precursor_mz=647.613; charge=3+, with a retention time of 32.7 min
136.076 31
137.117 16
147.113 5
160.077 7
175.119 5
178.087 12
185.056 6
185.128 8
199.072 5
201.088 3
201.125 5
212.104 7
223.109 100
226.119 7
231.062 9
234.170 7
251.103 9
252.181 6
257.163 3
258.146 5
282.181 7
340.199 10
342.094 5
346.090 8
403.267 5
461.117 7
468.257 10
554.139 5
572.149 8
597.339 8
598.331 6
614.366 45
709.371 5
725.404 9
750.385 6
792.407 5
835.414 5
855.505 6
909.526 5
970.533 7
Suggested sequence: SYEDDDDMDLQPNKQK (high, 90%)
Calculated mass: 1939.8106 Da
Intensity explained: 66%
Bonds covered: 6 of 15
Protein match: Mini-chromosome maintenance complex-binding protein (MCMBP, Q9BTE3)
Protein positions: 167-182
Taxon: Homo sapiens
Neutral mass: 1939.817 Da
Peak assignments: imm Y 136.08; y1 147.11; int. PN 212.10; a2 223.11; int. QP 226.12; int. DD 231.06; b2 251.10; y2-18 257.16; y2-17 258.15; int. PNK 340.20; int. DDD 346.09; y3 403.27; int. DDDD 461.12; int. QPNK 468.26; y5-17 597.34; y5 614.37; y7 855.51; y8 970.53

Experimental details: The analysed material came from Homo sapiens. Conditions of this sample: material: cultured colon cancer cells; method: Q Exactive LC-MS/MS. The proteins were cleaved with trypsin. Peptide fragmentation: HCD.